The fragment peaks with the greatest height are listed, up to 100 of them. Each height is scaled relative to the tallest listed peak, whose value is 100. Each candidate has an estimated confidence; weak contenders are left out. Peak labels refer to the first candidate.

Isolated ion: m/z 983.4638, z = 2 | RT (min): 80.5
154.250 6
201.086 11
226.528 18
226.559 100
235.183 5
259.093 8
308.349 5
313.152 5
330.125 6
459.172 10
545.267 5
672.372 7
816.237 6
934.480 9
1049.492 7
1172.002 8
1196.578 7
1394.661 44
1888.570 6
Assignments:
y7	672.372
y9 +FD	934.480
y10 +D	1049.492
y11 +F	1196.578
y13 +PT	1394.661
b2 +AE	201.086
b3 +E	330.125
b4 +E	459.172
Best match: AEEEIPTFDFDGVQAAAR
Reliability: 90%
Mods: none | Mass error: +0.7 ppm | Intensity explained: 37% | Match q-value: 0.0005 | Source protein: Glycoside hydrolase family 92 protein (FOMPIDRAFT_62080, S8F5G2) | Observed mass: 1964.913 Da

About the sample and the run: Sample organism: Fomitopsis pinicola. The protease here was trypsin. The peptides were measured on Orbitrap Exploris 480.